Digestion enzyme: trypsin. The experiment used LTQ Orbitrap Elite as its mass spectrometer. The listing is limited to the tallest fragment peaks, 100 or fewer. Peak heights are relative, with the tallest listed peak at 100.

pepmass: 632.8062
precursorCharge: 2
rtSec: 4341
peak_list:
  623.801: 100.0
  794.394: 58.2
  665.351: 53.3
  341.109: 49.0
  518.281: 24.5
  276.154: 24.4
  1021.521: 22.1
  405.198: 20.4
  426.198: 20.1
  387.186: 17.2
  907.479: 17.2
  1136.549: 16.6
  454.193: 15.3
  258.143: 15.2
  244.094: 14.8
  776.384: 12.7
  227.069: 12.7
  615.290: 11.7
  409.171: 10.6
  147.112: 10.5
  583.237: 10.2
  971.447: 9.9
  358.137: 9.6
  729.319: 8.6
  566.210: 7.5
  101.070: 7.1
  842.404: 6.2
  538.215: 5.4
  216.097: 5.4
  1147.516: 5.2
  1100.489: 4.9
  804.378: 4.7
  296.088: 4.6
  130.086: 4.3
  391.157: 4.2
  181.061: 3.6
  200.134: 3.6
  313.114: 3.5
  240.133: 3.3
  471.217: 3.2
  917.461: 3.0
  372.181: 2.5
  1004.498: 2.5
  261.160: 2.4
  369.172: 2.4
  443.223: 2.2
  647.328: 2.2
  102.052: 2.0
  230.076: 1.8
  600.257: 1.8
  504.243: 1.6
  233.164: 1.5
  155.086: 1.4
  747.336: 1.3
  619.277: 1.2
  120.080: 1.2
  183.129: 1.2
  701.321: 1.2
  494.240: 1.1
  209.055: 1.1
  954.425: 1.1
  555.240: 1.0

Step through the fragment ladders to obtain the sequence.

With a charge of 2+, the precursor at m/z 632.8062 amounts to 1263.598 Da as a neutral molecule.

From a start of water plus a proton (19.018), the y ions read from the C-terminal end:
y1 147.112: +128.094 = K
y2 276.154: +129.042 = E
y3 405.198: +129.044 = E
y4 518.281: +113.083 = L/I
y5 665.351: +147.070 = F
y6 794.394: +129.043 = E
y7 907.479: +113.085 = L/I
y8 1021.521: +114.042 = N
y9 1136.549: +115.028 = D
From the final y ion to the whole peptide (MH+): 128.06 = Q

We read the b series from the N-terminus, starting from a proton (1.007):
b2 244.094: +243.087 = possibly D + Q, or E + N, or G + W (order not shown)
b3 358.137: +114.043 = N
b4 471.217: +113.080 = L/I
b5 600.257: +129.040 = E
b6 747.336: +147.079 = F

The matching peptide is QDNLEFLEEK; 1263.598 Da is its calculated mass. The steps do not tell L from I, so the letters chosen there are not shown by the ladders.

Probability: 99%
Identified fragments:
101.070 a1
120.080 imm F
130.086 y1-17
147.112 y1
216.097 a2
227.069 b2-17
230.076 DN internal
233.164 FL-28 internal
244.094 b2
258.143 y2-18
261.160 FL internal
276.154 y2
341.109 b3-17
358.137 b3
387.186 y3-18
405.198 y3
443.223 a4
454.193 b4-17
471.217 b4
504.243 NLEF internal
518.281 y4
583.237 b5-17
600.257 b5
623.801 prec-18^2
647.328 y5-18
665.351 y5
729.319 b6-18
747.336 b6
776.384 y6-18
794.394 y6
842.404 b7-18
907.479 y7
971.447 b8-18
1004.498 y8-17
1021.521 y8
1100.489 b9-18
1136.549 y9